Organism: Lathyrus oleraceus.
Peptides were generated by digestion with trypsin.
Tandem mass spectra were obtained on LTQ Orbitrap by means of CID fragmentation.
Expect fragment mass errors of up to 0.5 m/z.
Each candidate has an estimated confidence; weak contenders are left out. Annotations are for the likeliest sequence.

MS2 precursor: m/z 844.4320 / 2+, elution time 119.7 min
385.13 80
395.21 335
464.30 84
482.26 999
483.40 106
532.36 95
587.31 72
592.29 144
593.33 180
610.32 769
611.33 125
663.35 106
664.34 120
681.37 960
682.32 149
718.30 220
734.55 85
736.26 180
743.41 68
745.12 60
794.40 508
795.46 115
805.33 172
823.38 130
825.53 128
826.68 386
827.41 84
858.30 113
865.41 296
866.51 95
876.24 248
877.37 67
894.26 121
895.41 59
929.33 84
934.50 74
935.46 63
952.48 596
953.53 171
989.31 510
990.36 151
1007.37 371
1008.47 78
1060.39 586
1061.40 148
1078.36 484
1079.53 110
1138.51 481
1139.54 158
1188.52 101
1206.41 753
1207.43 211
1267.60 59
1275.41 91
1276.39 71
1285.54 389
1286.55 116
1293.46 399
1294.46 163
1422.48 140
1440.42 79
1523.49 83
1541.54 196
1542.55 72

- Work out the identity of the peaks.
  y4 (482.26) | y6 (681.37) | y5 (610.32) | b11 (1206.41) | y9 (952.48) | b10-H2O (1060.39) | y7 (794.40) | b10 (1078.36) | y10 (1138.51) | b12 (1293.46) | y11 (1285.54) | b9 (1007.37) | y3 (395.21) | y8 (865.41) | b8-H2O (876.24) | b6-H2O (718.30) | b11 iso1 (1207.43) | b14 (1541.54) | b6 (736.26) | b7-H2O (805.33) | y9 iso1 (953.53) | b12 iso1 (1294.46) | y10 iso1 (1139.54) | y6 iso1 (682.32) | b10-H2O iso1 (1061.40) | y5-H2O (592.29) | b13-H2O (1422.48) | b7 (823.38) | y5 iso1 (611.33) | b8 (894.26) | y6-NH3 (664.34) | y11 iso1 (1286.55) | y7 iso1 (795.46) | b10 iso1 (1079.53) | y4 iso1 (483.40) | y6-H2O (663.35) | b11-H2O (1188.52) | b5-H2O (532.36) | y8 iso1 (866.51) | b12-H2O (1275.41) | y13-H2O++ (734.55) | b4-H2O (385.13) | b13 (1440.42) | b9 iso1 (1008.47) | y9-H2O (934.50) | b14 iso1 (1542.55) | y13++ (743.41) | b8-H2O iso1 (877.37) | b8 iso1 (895.41) | y11-H2O (1267.60)

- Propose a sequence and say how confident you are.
  AMTVFWSALAQSFTK (secure, 99%)

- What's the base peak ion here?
  Peak m/z 482.26 -> y4: the last 4 residues (SFTK), charge 1+.

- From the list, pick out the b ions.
  b6, b7, b8, b9, b10, b11, b12, b13 and b14.

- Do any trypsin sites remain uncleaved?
  No, none.

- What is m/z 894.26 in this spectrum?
  It is b8 at m/z 894.26: the first 8 residues (AMTVFWSA), charge 1+.